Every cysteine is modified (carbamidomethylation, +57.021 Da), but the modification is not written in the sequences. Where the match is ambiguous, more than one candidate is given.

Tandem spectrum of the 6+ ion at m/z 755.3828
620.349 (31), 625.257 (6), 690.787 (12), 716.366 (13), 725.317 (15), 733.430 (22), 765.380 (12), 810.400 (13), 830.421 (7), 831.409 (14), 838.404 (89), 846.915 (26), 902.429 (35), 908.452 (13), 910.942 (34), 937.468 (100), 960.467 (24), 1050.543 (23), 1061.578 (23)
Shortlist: {"LSTNHGDIVLQLDAEKAPLTTENFVQYVKDGHYNGTVFHR": "60%"}
Observed mass: 4526.253 Da
Fragment annotation: b9 at 937.468, b8 at 838.404, y15-NH3(2+) at 902.429, y15(2+) at 910.942, y14(2+) at 846.915, y16(2+) at 960.467, b10 at 1050.543, b7 at 725.317, a8 at 810.400, y13(2+) at 765.380, y7 at 830.421

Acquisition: The sample under study is from Pseudomonas putida KT2440. The proteins had been digested by trypsin. Acquisition instrument: LTQ Orbitrap XL.